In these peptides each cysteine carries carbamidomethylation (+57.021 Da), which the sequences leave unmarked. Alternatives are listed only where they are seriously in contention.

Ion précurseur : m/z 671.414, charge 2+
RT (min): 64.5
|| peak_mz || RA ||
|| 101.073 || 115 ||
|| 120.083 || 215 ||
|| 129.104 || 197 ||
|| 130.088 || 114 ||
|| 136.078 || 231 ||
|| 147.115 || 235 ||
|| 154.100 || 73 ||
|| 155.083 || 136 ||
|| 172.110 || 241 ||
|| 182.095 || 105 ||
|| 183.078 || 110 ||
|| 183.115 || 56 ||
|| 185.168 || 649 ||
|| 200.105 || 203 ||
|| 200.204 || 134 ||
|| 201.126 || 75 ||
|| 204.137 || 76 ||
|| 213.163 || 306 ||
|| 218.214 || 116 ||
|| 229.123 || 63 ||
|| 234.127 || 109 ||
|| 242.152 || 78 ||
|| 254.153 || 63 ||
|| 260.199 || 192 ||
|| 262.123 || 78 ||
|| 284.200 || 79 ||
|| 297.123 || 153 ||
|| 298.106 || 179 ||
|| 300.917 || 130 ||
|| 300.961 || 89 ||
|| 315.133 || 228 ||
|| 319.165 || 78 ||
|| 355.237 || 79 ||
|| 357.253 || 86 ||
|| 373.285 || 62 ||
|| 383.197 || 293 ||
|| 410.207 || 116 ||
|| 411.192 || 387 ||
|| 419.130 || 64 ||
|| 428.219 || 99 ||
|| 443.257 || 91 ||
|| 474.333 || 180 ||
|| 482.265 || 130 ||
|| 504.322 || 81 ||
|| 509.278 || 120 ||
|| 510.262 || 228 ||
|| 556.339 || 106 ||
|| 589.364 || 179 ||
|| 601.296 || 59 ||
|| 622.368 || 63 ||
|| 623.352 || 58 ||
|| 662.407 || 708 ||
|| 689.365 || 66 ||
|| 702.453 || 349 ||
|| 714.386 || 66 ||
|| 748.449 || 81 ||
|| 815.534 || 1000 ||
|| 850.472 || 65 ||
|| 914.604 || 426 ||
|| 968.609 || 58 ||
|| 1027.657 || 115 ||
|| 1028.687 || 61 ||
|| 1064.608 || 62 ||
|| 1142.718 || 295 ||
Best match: QADLVLLDTLLK
Match confidence: very high, 99%
Mods: none | Calculated mass: 1340.7915 Da | Matched intensity: 71% | From protein: Amidohydrolase family protein (RAK27_17035, A0AAW9K3I4) | Residues: 365-376 | Organism: Carnobacterium maltaromaticum | Residues whose order the peaks leave open: Q1-A2
Assignments: 101.073 -> a1; 129.104 -> y1-H2O; 130.088 -> y1-NH3; 147.115 -> y1; 172.110 -> a2; 182.095 -> b2-H2O; 183.078 -> b2-NH3; 185.168 -> internal LV-CO; 200.105 -> b2; 201.126 -> internal DL-CO; 213.163 -> internal LV; 229.123 -> internal DL; 260.199 -> y2; 297.123 -> b3-H2O; 298.106 -> b3-NH3; 315.133 -> b3; 373.285 -> y3; 410.207 -> b4-H2O; 411.192 -> b4-NH3; 428.219 -> b4; 443.257 -> internal LLDT; 474.333 -> y4; 509.278 -> b5-H2O; 510.262 -> b5-NH3; 589.364 -> y5; 622.368 -> b6-H2O; 623.352 -> b6-NH3; 662.407 -> prec-H2O^2; 702.453 -> y6; 815.534 -> y7; 850.472 -> b8-H2O; 914.604 -> y8; 1064.608 -> b10-H2O; 1142.718 -> y10

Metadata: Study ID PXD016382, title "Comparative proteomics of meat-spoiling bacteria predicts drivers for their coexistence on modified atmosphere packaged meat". Conditions of this sample: material: bacterial cells; medium: meat simulation medium; time: exponential growth phase. Proteolytic enzyme: trypsin. Fragmentation was carried out by HCD, with Q Exactive HF-X as the instrument.